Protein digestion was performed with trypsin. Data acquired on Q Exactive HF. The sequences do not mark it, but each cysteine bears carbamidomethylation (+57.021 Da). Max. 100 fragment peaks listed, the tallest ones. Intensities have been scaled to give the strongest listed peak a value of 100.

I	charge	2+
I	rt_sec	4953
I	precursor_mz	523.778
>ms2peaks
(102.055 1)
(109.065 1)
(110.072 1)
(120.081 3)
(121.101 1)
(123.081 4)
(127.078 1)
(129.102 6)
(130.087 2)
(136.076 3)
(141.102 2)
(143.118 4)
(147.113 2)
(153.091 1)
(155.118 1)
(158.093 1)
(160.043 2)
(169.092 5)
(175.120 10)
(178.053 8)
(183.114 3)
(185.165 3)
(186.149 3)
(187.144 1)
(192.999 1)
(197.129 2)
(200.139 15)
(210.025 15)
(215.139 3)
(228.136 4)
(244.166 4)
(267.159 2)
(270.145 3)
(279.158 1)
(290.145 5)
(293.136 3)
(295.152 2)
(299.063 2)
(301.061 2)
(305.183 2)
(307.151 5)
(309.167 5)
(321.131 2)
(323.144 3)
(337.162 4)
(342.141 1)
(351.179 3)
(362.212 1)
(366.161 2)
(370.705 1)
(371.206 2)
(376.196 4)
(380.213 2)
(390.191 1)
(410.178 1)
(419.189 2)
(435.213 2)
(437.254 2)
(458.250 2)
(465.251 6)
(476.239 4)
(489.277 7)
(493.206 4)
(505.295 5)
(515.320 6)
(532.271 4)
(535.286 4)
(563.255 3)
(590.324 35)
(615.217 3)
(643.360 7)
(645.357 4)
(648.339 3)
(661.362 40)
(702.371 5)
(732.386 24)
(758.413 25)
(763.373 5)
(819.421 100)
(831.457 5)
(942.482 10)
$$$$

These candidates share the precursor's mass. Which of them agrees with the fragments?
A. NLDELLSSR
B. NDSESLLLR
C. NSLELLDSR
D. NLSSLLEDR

NLSSLLEDR, listed as D. Matches (b and y ions) = 3 for A, 1 for B, 2 for C and 8 for D.

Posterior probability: 99%
Assignments:
175.120: y1
290.145: y2
419.189: y3
532.271: y4
645.357: y5
732.386: y6
819.421: y7
228.136: b2
158.093: y1-NH3
458.250: y8-NH3(2+)
200.139: a2
102.055: E immonium